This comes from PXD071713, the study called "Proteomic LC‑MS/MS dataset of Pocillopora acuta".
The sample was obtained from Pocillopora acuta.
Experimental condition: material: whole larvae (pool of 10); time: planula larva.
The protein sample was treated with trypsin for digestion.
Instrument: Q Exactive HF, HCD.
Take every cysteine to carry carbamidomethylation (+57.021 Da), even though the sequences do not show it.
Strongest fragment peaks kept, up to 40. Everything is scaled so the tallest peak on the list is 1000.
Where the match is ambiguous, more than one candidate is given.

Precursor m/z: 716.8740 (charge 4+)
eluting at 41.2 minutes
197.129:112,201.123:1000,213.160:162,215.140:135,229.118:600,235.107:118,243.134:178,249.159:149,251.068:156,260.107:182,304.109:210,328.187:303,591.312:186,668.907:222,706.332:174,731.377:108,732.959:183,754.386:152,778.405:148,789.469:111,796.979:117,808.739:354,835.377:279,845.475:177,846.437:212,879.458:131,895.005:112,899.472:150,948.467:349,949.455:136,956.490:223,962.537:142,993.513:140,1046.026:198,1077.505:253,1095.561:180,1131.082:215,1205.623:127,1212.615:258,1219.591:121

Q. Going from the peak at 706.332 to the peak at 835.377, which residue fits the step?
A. The separation is 129.045, consistent with glutamate (E) at residue mass 129.043.

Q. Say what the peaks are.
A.
mz,ion
197.129,LT-H2O internal
201.123,a2
213.160,IV internal
215.140,LT internal
229.118,b2
235.107,YA internal
243.134,EL internal
328.187,b3
591.312,y5
706.332,y6
754.386,y20³⁺
808.739,y21³⁺
835.377,y7
846.437,y22³⁺
879.458,y23³⁺
948.467,y8
1046.026,y18²⁺
1077.505,y9
1095.561,y19²⁺
1131.082,y20²⁺
1205.623,y10
1212.615,y21²⁺

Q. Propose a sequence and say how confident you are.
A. DIVIYAVGVRPYSPEKELEDLTSDR (99%)

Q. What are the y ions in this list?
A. y5, y6, y7, y8, y9, y10, y18, y19, y20, y21, y22 and y23.

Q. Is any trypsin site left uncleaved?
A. The number of missed sites is 1: after K16.

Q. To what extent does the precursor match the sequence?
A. The error is +2.3 ppm relative to the theoretical m/z of 716.8724.